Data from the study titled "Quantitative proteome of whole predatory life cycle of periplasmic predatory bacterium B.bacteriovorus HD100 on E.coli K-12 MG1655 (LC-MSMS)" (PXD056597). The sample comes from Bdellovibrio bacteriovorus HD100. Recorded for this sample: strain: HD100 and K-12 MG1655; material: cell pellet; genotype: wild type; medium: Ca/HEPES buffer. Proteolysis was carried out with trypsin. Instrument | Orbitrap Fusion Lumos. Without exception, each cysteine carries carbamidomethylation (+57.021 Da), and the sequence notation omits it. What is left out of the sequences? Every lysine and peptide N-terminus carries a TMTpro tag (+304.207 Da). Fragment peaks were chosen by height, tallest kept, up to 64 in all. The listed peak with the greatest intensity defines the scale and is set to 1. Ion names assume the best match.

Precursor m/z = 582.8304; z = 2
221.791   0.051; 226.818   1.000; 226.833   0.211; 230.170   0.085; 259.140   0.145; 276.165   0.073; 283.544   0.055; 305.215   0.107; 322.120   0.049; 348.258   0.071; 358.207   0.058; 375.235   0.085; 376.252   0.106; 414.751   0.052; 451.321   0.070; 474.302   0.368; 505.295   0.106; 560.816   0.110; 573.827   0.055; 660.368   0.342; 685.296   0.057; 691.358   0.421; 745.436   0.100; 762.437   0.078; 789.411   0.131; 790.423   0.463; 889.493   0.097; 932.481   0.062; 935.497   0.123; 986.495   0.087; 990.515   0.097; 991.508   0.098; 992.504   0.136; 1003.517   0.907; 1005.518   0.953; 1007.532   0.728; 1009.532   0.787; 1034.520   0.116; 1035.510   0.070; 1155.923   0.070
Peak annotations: 790.423: b5, 691.358: b4, 474.302: y4, 660.368: y6, 259.140: y2-17, 789.411: y7, 305.215: whole tag, 505.295: b2, 376.252: b1, 889.493: b6, 375.235: y3, 276.165: y2, 348.258: a1, 358.207: y3-17, 573.827: prec-18^2
Potential peptides:
1. AEGEVVTR: 99%
Calculated mass: 1163.6471 Da
Precursor error: -0.7 ppm
Precursor neutral mass: 1163.646 Da